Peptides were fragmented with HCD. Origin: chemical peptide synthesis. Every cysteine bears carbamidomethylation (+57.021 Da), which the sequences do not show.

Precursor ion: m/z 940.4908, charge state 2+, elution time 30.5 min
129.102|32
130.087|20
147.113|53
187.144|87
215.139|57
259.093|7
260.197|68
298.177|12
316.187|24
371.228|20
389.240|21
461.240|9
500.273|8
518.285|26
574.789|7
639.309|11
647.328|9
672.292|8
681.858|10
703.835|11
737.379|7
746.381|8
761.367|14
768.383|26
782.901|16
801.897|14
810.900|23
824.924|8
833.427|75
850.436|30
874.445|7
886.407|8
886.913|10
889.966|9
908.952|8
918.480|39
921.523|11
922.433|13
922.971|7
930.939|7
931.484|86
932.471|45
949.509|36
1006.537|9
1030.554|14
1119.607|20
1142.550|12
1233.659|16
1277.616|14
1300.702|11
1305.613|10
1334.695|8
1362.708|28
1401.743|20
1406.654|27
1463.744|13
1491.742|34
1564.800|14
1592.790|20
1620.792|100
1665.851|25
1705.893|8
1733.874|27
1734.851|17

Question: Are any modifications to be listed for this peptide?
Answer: No, none to report.

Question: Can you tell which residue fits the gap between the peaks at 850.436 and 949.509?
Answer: Delta = 99.073; match: valine (V) (residue mass 99.068).

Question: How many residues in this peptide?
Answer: Length: 16 residues.

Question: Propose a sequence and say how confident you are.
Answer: TITYTNRVGLNEEEIK (confidence 99%)

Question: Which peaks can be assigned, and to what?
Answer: y1-H2O (129.102); y1-NH3 (130.087); y1 (147.113); a2 (187.144); b2 (215.139); EE internal (259.093); y2 (260.197); b3-H2O (298.177); b3 (316.187); y3-H2O (371.228); y3 (389.240); b4-H2O (461.240); y4-H2O (500.273); y4 (518.285); y5 (647.328); b12^2 (681.858); b13-H2O^2 (737.379); b13^2 (746.381); y6 (761.367); y13^2 (782.901); b14-H2O^2 (801.897); b14^2 (810.900); y14-NH3^2 (824.924); y14^2 (833.427); b7 (850.436); y7 (874.445); y15^2 (889.966); a8 (921.523); y8 (931.484); b8-NH3 (932.471); b8 (949.509); b9 (1006.537); y9 (1030.554); b10 (1119.607); b11 (1233.659); y11 (1300.702); b12 (1362.708); y12 (1401.743); a13 (1463.744); b13 (1491.742); y13 (1564.800); a14 (1592.790); b14 (1620.792); y14 (1665.851); b15 (1733.874)